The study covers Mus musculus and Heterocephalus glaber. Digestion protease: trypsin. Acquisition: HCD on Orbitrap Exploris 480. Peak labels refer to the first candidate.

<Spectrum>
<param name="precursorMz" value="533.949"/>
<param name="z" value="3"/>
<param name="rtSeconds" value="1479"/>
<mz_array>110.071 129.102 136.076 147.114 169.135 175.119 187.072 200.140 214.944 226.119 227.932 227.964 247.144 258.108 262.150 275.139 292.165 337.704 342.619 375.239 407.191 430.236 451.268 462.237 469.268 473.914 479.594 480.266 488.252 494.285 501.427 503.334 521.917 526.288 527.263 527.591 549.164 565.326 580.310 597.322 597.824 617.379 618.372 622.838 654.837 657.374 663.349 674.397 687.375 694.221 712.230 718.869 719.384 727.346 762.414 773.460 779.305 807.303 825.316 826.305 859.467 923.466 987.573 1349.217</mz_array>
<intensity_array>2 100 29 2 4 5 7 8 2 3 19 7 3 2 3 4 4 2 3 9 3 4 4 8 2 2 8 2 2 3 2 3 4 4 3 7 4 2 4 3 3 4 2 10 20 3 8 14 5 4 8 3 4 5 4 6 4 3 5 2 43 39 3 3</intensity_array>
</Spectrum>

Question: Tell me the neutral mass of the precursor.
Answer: The neutral mass is 1598.825 Da, from (m/z − 1.00728) × 3.

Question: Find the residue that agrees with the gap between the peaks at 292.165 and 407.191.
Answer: Gap 115.026: aspartate (D), residue mass 115.027.

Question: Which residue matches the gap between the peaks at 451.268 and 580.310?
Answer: The gap amounts to 129.042; the matching residue is glutamate (E) at residue mass 129.043.

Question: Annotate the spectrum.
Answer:
- y1, 175.119
- y3, 451.268
- y4, 580.310
- y5, 727.346
- y7, 923.466
- y7^2, 462.237
- y8^2, 526.288
- y10^2, 597.322
- y11^2, 654.837
- y12^3, 479.594
- b2, 292.165
- b3, 407.191
- b5^2, 275.139
- y5-64, 663.349
- y6-64, 762.414
- y7-64, 859.467
- y7-64^2, 430.236
- y8-64^2, 494.285
- y10-64^2, 565.326
- y11-64^2, 622.838
- internal DAA, 258.108
- Imm-Y, 136.076
- y10^2 isotope, 597.824

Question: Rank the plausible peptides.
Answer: YKDAAKPVM[Oxidation]ELYR (prob. 90%)